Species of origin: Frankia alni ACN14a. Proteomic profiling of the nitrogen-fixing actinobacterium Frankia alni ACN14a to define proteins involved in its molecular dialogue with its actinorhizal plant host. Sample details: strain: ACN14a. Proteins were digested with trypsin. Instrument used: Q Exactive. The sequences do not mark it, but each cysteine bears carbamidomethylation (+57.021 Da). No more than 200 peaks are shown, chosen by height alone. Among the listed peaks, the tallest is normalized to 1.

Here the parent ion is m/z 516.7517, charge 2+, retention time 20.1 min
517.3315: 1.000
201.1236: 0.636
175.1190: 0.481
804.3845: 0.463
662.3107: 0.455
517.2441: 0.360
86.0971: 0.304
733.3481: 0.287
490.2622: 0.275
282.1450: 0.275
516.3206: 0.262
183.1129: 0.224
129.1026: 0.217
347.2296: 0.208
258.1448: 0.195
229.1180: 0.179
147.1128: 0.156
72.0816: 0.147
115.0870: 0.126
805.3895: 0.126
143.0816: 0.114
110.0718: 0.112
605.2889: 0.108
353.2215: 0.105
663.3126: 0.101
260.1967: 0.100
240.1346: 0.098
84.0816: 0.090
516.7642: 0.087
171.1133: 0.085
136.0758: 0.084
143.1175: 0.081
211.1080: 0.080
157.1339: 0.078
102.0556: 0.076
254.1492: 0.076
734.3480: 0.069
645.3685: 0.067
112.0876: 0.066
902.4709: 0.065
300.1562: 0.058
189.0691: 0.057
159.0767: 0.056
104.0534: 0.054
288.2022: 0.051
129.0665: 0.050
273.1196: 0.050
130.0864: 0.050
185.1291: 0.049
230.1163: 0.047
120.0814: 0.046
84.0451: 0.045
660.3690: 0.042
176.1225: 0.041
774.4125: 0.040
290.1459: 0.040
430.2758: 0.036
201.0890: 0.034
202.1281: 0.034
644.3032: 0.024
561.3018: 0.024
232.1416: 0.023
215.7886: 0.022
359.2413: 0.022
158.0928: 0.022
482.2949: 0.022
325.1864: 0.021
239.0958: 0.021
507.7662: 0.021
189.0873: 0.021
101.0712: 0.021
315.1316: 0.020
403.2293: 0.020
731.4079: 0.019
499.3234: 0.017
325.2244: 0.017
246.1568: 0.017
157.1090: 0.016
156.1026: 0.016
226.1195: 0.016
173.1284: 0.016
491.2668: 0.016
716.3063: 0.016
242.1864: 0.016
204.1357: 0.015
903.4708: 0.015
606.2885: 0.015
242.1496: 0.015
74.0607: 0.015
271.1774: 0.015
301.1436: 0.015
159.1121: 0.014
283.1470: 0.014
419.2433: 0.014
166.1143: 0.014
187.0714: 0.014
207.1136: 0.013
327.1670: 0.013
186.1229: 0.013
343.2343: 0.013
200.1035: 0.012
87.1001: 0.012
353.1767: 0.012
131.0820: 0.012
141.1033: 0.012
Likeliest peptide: EVAAGDSLDR 99%
Modified residues: none; Monoisotopic mass: 1031.4884 Da; Backbone bonds with an ion: 8 of 9; Neutral mass: 1031.489 Da; Residues the ladder does not order: E1-V2
Peak identities: 72.0816 [Imm-V] | 84.0451 [Imm-E-H2O] | 86.0971 [Imm-L/I] | 87.1001 [Imm-L/I+i] | 101.0712 [int(AG-CO)] | 102.0556 [a1] | 112.0876 [Imm-R-NH3] | 115.0870 [int(AA-CO)] | 129.0665 [int(AG)] | 143.0816 [int(AA)] | 143.1175 [int(VA-CO)] | 157.1090 [y1-H2O] | 158.0928 [y1-NH3] | 171.1133 [int(VA)] | 175.1190 [y1] | 176.1225 [y1+i] | 200.1035 [int(AAG)] | 201.1236 [a2] | 202.1281 [a2+i] | 211.1080 [b2-H2O] | 229.1180 [b2] | 242.1496 [int(VAA)] | 273.1196 [y2-NH3] | 282.1450 [b3-H2O] | 283.1470 [b3-H2O+i] | 290.1459 [y2] | 300.1562 [b3] | 315.1316 [int(AAGD)] | 403.2293 [y3] | 490.2622 [y4] | 491.2668 [y4+i] | 605.2889 [y5] | 606.2885 [y5+i] | 644.3032 [y6-H2O] | 662.3107 [y6] | 663.3126 [y6+i] | 733.3481 [y7] | 734.3480 [y7+i] | 804.3845 [y8] | 805.3895 [y8+i]